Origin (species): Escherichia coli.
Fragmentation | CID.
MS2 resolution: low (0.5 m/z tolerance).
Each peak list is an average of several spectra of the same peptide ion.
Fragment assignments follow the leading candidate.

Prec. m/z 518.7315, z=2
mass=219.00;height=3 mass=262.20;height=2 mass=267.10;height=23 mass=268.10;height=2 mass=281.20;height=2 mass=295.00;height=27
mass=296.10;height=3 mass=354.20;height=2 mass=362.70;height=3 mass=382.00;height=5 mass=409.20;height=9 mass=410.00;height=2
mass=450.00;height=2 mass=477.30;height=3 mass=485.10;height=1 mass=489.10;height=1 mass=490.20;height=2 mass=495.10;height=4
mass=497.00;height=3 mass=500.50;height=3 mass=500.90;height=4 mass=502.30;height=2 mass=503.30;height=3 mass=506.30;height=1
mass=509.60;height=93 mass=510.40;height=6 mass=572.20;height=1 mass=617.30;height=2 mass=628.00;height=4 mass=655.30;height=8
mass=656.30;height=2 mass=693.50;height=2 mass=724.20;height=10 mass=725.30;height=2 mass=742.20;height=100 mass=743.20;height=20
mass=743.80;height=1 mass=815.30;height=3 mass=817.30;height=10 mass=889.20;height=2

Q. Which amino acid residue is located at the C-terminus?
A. That is arginine (R).

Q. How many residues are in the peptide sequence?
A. A total of 8 residues.

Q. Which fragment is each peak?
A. 409.20 y3, 655.30 y5, 742.20 y6, 889.20 y7, 295.00 b2, 382.00 b3, 628.00 b5, 724.20 y6-H2O, 362.70 y6-H2O^2+, 495.10 b4-H2O, 267.10 a2, 509.60 prec-H2O^2+, 656.30 y5 iso1, 743.20 y6 iso1

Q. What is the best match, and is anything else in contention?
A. FFSMDFSR (99%)